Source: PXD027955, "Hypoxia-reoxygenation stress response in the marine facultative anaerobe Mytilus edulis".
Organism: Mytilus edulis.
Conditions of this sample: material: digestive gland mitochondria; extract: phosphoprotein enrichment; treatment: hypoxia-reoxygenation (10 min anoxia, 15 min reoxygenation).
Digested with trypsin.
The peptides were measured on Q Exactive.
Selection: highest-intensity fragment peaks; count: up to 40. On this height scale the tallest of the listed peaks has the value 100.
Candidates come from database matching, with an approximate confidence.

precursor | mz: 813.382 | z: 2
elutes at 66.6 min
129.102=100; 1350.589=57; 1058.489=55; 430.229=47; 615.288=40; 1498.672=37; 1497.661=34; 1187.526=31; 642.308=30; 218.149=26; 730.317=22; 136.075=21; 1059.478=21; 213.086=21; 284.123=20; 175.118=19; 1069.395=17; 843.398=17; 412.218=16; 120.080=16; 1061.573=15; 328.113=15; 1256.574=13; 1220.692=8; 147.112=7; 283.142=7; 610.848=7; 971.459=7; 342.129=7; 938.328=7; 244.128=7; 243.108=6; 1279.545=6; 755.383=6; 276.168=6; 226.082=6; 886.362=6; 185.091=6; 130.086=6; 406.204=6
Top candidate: KFYESQIDYYNR (almost certain)
Molecular formula: C75H104N18O23; Explained intensity: 45%; Bonds covered: 9 of 11; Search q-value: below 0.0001; From protein: Ras GTPase-activating-like protein IQGAP1,Ras GTPase-activating-like protein IQGAP3,Ras GTPase-activating-like protein IQGAP2 (MEDL_30399, A0A8S3S8P5); Taxon: Mytilus edulis; Measured neutral mass: 1624.749 Da
Annotated peaks:
- 120.080: F immonium
- 136.075: Y immonium
- 175.118: y1
- 276.168: b2
- 615.288: y4
- 730.317: y5
- 843.398: y6
- 971.459: y7
- 1058.489: y8
- 1187.526: y9
- 1350.589: y10
- 1497.661: y11
- 1498.672: y11 13C